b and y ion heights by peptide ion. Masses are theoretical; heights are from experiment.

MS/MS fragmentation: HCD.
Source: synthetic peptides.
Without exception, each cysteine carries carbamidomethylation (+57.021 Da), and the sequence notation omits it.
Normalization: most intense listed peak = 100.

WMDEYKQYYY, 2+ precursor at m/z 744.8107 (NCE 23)
  182.081 (Intensität 83) <y1>
  318.127 (Intensität 38) <b2>
  345.145 (Intensität 78) <y2>
  433.154 (Intensität 12) <b3>
  491.210 (Intensität 2) <b7^2>
  508.208 (Intensität 7) <y3>
  562.197 (Intensität 17) <b4>
  572.742 (Intensität 26) <b8^2>
  636.266 (Intensität 6) <y4>
  651.771 (Intensität 1) <y9^2>
  654.274 (Intensität 36) <b9^2>
  725.260 (Intensität 24) <b5>
  764.361 (Intensität 23) <y5>
  853.355 (Intensität 6) <b6>
  927.425 (Intensität 24) <y6>
  981.413 (Intensität 20) <b7>
  1056.467 (Intensität 16) <y7>
  1144.477 (Intensität 93) <b8>
  1171.494 (Intensität 100) <y8>
  1302.535 (Intensität 21) <y9>
  1307.540 (Intensität 37) <b9>

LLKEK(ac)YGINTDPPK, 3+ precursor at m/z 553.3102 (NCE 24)
  147.113 (Intensität 2) <y1>
  171.113 (Intensität 2) <y3^2>
  227.175 (Intensität 13) <b2>
  244.166 (Intensität 6) <y2>
  327.713 (Intensität 5) <b5^2>
  336.172 (Intensität 6) <y6^2>
  341.218 (Intensität 100) <y3>
  355.270 (Intensität 1) <b3>
  392.714 (Intensität 3) <y7^2>
  409.245 (Intensität 6) <b6^2>
  421.224 (Intensität 2) <y8^2>
  437.755 (Intensität 13) <b7^2>
  456.245 (Intensität 6) <y4>
  494.297 (Intensität 10) <b8^2>
  502.756 (Intensität 4) <y9^2>
  551.319 (Intensität 8) <b9^2>
  557.293 (Intensität 14) <y5>
  587.809 (Intensität 1) <y10^2>
  601.843 (Intensität 5) <b10^2>
  652.330 (Intensität 1) <y11^2>
  654.419 (Intensität 14) <b5>
  659.356 (Intensität 38) <b11^2>
  671.336 (Intensität 73) <y6>
  716.378 (Intensität 57) <y12^2>
  772.920 (Intensität 32) <y13^2>
  784.420 (Intensität 9) <y7>
  817.482 (Intensität 14) <b6>
  841.441 (Intensität 19) <y8>
  874.503 (Intensität 32) <b7>
  987.587 (Intensität 14) <b8>
  1004.505 (Intensität 4) <y9>

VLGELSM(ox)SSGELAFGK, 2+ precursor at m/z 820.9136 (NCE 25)
  147.113 (Intensität 5) <y1>
  204.134 (Intensität 45) <y2>
  213.160 (Intensität 31) <b2>
  270.181 (Intensität 13) <b3>
  351.203 (Intensität 45) <y3>
  399.224 (Intensität 46) <b4>
  422.240 (Intensität 31) <y4>
  512.308 (Intensität 22) <b5>
  521.747 (Intensität 2) <y10^2>
  535.324 (Intensität 16) <y5>
  565.263 (Intensität 7) <y11^2>
  599.340 (Intensität 5) <b6>
  621.805 (Intensität 16) <y12^2>
  664.366 (Intensität 6) <y6>
  686.327 (Intensität 5) <y13^2>
  714.837 (Intensität 45) <y14^2>
  721.388 (Intensität 19) <y7>
  746.375 (Intensität 9) <b7>
  771.379 (Intensität 28) <y15^2>
  808.420 (Intensität 23) <y8>
  833.407 (Intensität 5) <b8>
  895.452 (Intensität 46) <y9>
  920.439 (Intensität 3) <b9>
  977.461 (Intensität 1) <b10>
  1042.487 (Intensität 31) <y10>
  1106.503 (Intensität 7) <b11>
  1129.519 (Intensität 100) <y11>
  1219.588 (Intensität 9) <b12>
  1242.604 (Intensität 43) <y12>
  1290.625 (Intensität 12) <b13>
  1371.646 (Intensität 5) <y13>
  1428.667 (Intensität 36) <y14>
  1437.693 (Intensität 10) <b14>
  1494.714 (Intensität 2) <b15>

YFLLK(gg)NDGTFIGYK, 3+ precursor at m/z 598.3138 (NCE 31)
  147.113 (Intensität 22) <y1>
  310.176 (Intensität 14) <y2>
  311.139 (Intensität 100) <b2>
  314.179 (Intensität 2) <y5^2>
  367.198 (Intensität 71) <y3>
  424.223 (Intensität 31) <b3>
  480.282 (Intensität 30) <y4>
  537.307 (Intensität 4) <b4>
  627.350 (Intensität 30) <y5>
  628.817 (Intensität 61) <y10^2>
  685.359 (Intensität 48) <y11^2>
  728.398 (Intensität 15) <y6>
  741.901 (Intensität 33) <y12^2>
  779.445 (Intensität 4) <b5>
  785.419 (Intensität 41) <y7>
  815.435 (Intensität 11) <y13^2>
  900.446 (Intensität 25) <y8>
  1014.489 (Intensität 46) <y9>
  1256.627 (Intensität 12) <y10>
  1369.711 (Intensität 2) <y11>

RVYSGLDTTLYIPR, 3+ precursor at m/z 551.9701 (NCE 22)
  272.172 (Intensität 13) <y2>
  331.205 (Intensität 7) <y5^2>
  381.729 (Intensität 4) <y6^2>
  385.256 (Intensität 15) <y3>
  396.206 (Intensität 2) <b7^2>
  432.253 (Intensität 2) <y7^2>
  446.730 (Intensität 7) <b8^2>
  497.254 (Intensität 4) <b9^2>
  546.308 (Intensität 37) <y9^2>
  548.319 (Intensität 100) <y4>
  553.796 (Intensität 2) <b10^2>
  563.294 (Intensität 9) <b5>
  574.819 (Intensität 2) <y10^2>
  635.327 (Intensität 4) <b11^2>
  661.403 (Intensität 33) <y5>
  676.378 (Intensität 9) <b6>
  762.451 (Intensität 11) <y6>
  791.405 (Intensität 15) <b7>
  863.499 (Intensität 2) <y7>
  892.452 (Intensität 7) <b8>
  993.500 (Intensität 13) <b9>
  1106.584 (Intensität 4) <b10>

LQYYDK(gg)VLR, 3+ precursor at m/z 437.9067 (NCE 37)
  175.119 (Intensität 84) <y1>
  242.150 (Intensität 58) <b2>
  288.203 (Intensität 93) <y2>
  315.208 (Intensität 1) <y4^2>
  372.722 (Intensität 2) <y5^2>
  387.271 (Intensität 100) <y3>
  405.213 (Intensität 9) <b3>
  454.253 (Intensität 3) <y6^2>
  629.409 (Intensität 49) <y4>
  744.436 (Intensität 83) <y5>
  907.500 (Intensität 53) <y6>
  1070.563 (Intensität 4) <y7>

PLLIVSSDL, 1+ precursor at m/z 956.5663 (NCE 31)
  211.144 (Intensität 41) <b2>
  247.129 (Intensität 3) <y2>
  324.228 (Intensität 100) <b3>
  334.161 (Intensität 2) <y3>
  421.193 (Intensität 4) <y4>
  437.312 (Intensität 50) <b4>
  520.261 (Intensität 3) <y5>
  536.381 (Intensität 15) <b5>
  623.413 (Intensität 4) <b6>
  633.345 (Intensität 2) <y6>
  710.445 (Intensität 1) <b7>
  825.472 (Intensität 5) <b8>